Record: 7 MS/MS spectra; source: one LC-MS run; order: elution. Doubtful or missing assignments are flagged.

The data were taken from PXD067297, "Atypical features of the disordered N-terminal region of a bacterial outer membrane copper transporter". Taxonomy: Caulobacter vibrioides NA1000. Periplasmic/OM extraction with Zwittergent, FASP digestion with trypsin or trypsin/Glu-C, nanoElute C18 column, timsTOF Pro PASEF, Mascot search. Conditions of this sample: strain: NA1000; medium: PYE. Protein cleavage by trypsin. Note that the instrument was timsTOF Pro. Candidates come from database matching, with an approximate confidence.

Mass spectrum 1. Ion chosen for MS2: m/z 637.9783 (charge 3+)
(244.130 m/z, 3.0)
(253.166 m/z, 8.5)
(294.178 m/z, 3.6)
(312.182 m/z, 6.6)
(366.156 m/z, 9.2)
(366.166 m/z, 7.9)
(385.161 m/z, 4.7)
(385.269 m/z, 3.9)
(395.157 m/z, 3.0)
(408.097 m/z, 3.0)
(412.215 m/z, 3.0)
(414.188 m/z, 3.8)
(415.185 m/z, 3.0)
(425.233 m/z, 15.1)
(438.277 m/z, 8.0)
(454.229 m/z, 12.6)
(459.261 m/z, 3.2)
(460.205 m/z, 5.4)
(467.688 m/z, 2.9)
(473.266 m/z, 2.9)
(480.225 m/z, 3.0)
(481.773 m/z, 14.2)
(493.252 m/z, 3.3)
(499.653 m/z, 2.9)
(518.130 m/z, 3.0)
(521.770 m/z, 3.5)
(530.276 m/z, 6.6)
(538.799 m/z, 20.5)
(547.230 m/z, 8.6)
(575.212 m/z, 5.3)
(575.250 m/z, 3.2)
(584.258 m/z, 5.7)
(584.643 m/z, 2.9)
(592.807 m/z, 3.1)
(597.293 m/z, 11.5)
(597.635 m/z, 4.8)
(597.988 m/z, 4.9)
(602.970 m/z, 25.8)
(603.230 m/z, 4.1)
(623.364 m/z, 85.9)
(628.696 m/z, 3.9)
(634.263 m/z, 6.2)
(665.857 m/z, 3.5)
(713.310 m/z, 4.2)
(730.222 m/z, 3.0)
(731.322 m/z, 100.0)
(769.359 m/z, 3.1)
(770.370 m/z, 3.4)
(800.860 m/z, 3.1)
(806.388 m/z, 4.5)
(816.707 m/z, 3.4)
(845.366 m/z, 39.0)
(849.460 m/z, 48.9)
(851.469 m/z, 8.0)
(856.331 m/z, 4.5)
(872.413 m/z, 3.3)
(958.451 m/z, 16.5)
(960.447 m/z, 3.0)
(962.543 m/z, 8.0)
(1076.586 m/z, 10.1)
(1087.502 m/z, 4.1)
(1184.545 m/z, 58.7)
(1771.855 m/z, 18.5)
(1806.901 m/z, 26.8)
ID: unknown

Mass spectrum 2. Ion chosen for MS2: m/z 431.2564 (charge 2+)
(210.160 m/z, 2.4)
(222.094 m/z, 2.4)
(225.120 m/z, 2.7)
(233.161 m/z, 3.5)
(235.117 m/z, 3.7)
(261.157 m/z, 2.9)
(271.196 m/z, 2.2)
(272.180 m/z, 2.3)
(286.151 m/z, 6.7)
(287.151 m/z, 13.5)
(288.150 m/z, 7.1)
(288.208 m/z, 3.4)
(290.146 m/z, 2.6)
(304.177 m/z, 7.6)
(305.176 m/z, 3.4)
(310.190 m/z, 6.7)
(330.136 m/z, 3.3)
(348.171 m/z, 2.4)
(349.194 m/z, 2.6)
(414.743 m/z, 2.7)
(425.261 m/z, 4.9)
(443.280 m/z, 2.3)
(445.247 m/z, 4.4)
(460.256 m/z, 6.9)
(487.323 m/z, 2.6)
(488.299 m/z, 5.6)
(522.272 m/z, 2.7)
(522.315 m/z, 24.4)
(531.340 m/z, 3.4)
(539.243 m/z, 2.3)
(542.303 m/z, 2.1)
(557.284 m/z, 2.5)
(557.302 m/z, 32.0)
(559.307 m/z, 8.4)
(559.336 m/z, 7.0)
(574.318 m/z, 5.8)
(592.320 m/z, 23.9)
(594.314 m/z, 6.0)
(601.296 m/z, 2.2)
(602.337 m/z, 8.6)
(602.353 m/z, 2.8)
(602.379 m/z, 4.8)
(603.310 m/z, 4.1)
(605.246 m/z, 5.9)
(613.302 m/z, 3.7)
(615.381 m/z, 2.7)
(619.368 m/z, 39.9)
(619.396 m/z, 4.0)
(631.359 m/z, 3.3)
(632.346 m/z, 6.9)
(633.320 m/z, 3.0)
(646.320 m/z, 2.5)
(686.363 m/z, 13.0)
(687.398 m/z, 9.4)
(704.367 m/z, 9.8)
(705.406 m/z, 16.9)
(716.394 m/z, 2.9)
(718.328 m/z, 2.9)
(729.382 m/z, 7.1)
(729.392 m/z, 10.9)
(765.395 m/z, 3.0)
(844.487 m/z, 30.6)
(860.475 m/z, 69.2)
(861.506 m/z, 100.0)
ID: RLFAAAGR - 90%
Formula: C38H64N14O9
Theoretical neutral mass: 860.4981 Da
Intensity explained: 31%
Peaks accounted for: prec+ 861.506; y6+ 592.320; y7+ 705.406; b7+ 687.398; y6-NH3++ 288.150; b5+ 559.336; y3-NH3+ 286.151; b4+ 488.299; y5+ 445.247; a5+ 531.340; b5-NH3+ 542.303

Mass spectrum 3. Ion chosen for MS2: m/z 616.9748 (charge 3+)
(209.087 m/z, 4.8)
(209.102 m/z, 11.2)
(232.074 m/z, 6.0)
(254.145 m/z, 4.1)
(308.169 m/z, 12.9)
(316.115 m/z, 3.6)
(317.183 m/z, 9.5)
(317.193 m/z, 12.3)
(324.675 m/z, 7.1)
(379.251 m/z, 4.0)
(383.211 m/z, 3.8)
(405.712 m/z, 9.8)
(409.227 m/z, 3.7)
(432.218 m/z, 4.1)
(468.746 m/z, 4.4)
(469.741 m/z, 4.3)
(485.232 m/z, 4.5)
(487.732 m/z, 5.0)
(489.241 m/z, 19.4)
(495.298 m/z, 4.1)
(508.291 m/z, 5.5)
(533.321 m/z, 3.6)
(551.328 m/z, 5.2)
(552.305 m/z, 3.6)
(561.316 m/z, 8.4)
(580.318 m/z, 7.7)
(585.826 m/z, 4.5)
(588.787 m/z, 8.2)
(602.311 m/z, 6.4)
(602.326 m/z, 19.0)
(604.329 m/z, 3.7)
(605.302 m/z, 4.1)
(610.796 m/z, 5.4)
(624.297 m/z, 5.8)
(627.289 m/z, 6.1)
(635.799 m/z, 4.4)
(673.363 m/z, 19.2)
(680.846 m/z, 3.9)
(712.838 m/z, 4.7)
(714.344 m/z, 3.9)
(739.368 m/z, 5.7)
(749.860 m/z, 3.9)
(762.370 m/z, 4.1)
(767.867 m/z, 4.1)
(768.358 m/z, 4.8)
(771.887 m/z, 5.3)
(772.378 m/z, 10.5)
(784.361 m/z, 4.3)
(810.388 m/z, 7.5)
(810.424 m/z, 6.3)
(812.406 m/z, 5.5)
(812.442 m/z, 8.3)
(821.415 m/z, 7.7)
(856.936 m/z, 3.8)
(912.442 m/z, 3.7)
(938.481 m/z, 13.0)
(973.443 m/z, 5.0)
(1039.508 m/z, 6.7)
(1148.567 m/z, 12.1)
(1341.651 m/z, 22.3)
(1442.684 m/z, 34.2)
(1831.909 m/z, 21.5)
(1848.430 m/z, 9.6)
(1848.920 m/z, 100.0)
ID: unassigned

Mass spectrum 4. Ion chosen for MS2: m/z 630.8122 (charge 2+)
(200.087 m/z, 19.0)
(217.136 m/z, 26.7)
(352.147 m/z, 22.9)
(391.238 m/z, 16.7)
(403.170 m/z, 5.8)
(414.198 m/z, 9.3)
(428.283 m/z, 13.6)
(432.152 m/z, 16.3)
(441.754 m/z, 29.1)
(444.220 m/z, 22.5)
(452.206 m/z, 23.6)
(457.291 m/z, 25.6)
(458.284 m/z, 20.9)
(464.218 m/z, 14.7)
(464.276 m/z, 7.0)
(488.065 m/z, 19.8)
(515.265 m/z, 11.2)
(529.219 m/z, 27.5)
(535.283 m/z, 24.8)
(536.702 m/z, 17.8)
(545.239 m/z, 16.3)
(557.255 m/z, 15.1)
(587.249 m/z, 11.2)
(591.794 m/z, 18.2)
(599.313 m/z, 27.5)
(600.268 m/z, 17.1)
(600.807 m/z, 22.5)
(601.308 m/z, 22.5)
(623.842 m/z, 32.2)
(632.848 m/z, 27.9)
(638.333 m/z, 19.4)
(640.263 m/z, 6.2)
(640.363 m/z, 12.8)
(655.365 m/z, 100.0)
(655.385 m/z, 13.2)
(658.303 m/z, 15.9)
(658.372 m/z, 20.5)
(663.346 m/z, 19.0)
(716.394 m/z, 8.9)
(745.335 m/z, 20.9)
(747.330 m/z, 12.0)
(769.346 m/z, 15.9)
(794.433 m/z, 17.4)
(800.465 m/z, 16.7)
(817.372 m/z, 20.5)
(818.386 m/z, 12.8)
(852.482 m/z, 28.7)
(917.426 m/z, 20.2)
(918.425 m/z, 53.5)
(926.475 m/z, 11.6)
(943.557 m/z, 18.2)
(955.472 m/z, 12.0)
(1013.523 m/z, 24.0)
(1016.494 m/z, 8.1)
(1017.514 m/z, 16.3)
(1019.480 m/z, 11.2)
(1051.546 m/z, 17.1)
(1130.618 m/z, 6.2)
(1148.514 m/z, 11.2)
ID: IMVTAAAEDDPK - 70%
Peaks accounted for: a2+ 217.136; y7+ 745.335; b7+ 658.372; y9+ 917.426; y10+ 1016.494

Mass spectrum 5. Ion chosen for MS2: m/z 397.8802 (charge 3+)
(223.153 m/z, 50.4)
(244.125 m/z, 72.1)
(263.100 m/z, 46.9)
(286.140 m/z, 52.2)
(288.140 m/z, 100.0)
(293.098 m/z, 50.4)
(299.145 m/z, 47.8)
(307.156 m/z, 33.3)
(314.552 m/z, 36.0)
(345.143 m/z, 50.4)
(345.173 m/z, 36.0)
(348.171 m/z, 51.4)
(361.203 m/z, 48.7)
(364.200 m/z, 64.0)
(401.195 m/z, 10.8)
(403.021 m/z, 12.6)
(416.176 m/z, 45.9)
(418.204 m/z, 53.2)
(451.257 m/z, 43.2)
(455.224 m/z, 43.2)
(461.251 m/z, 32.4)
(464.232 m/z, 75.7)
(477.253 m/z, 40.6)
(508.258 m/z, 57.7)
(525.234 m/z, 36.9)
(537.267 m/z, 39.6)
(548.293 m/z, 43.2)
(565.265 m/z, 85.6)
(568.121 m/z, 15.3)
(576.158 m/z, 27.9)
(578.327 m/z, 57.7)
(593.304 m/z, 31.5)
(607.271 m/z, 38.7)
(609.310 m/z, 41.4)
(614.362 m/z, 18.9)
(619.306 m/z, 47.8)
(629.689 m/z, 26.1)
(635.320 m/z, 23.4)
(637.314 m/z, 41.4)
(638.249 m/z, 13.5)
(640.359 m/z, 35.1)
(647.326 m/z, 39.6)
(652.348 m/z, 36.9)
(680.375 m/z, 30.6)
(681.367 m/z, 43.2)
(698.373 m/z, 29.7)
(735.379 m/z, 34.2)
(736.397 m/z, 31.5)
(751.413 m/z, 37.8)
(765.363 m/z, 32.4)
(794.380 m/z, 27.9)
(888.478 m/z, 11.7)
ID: no peptide assigned

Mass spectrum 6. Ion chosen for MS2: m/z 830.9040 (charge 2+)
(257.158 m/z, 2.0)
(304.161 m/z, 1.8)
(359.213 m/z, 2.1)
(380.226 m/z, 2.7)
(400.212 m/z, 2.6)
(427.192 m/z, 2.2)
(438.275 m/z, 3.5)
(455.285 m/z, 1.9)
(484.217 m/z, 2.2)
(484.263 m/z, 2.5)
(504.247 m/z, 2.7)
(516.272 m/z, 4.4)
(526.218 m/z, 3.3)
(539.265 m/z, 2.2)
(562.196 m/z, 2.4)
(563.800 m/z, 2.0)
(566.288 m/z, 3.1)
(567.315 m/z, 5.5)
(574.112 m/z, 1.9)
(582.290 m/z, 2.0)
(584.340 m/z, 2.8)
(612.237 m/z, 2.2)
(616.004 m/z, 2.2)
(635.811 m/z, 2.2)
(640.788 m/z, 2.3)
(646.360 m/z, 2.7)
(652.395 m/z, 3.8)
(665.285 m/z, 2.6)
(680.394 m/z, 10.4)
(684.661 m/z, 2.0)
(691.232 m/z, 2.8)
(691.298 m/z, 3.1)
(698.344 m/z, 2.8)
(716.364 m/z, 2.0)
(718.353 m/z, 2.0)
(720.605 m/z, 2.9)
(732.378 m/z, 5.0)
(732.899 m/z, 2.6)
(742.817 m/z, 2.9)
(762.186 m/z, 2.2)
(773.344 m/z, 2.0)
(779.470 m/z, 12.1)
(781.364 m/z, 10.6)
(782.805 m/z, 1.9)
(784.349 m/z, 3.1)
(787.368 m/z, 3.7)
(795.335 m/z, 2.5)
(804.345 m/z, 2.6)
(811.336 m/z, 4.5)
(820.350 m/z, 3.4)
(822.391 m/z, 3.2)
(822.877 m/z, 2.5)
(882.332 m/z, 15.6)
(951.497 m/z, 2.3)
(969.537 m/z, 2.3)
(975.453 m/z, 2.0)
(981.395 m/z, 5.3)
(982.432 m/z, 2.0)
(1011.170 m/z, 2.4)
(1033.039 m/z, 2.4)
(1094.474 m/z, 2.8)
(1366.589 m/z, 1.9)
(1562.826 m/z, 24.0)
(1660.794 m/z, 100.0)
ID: unassigned

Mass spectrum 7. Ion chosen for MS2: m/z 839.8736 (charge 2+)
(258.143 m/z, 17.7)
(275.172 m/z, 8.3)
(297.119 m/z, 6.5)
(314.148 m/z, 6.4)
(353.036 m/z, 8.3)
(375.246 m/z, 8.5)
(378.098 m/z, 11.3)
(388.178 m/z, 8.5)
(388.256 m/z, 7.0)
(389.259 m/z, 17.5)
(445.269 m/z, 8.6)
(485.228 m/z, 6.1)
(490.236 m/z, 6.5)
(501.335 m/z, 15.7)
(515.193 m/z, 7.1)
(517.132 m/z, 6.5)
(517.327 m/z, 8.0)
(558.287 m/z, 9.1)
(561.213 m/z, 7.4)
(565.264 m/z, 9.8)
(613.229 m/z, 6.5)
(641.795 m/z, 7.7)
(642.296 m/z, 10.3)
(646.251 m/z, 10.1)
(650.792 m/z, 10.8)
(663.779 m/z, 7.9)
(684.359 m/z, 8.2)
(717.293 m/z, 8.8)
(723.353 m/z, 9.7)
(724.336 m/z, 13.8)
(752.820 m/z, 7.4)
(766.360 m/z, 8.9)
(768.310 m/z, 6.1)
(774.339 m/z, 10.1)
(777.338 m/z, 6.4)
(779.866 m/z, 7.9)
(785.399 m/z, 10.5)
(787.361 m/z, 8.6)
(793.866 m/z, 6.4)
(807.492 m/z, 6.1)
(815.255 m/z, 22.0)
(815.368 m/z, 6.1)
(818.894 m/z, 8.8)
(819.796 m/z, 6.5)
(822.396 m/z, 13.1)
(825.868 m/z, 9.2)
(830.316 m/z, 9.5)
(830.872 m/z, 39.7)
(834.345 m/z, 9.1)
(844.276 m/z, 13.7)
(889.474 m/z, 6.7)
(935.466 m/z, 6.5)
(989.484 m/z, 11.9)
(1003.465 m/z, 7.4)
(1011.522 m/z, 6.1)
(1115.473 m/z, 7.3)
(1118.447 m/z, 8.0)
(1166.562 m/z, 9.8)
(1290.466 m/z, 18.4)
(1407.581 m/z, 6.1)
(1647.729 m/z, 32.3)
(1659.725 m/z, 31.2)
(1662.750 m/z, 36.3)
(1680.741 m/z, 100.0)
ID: no reliable match